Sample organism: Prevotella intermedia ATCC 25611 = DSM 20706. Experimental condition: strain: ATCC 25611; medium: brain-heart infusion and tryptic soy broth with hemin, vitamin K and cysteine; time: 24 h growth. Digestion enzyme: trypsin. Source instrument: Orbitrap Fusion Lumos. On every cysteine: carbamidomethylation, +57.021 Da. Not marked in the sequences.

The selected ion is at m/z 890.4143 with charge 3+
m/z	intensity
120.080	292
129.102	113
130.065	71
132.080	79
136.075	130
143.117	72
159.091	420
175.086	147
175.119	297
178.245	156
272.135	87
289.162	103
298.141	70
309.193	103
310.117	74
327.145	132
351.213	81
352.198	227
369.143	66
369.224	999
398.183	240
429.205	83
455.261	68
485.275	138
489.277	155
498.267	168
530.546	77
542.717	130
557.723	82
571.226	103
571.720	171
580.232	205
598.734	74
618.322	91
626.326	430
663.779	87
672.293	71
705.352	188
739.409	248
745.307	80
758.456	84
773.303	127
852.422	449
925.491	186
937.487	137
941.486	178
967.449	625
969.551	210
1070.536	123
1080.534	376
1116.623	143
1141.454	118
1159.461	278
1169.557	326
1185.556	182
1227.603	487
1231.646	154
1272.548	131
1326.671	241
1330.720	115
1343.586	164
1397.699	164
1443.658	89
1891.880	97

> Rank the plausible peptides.
#1 CDHGFGVNNTGLAVFLDFSESINR, 99%

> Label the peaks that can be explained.
120.080 is imm. F | 175.119 is y1 | 272.135 is y2-NH3 | 289.162 is y2 | 310.117 is internal DHG | 489.277 is y4 | 542.717 is b10-H2O++ | 571.226 is b11-H2O++ | 571.720 is b11-NH3++ | 580.232 is b11++ | 618.322 is y5 | 663.779 is b13-NH3++ | 672.293 is b13++ | 705.352 is y6 | 745.307 is a7 | 773.303 is b7 | 852.422 is y7 | 967.449 is y8 | 1080.534 is y9 | 1141.454 is b11-H2O | 1159.461 is b11 | 1227.603 is y10 | 1272.548 is b12 | 1326.671 is y11 | 1343.586 is b13 | 1397.699 is y12

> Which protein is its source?
succinate dehydrogenase (sdhA, A0A0S3UKA6), residues 350 to 373.

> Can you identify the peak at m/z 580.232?
mz=580.232; ion=b11++; description=the first 11 residues (CDHGFGVNNTG), charge 2+

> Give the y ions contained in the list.
y1, y2, y4, y5, y6, y7, y8, y9, y10, y11 and y12.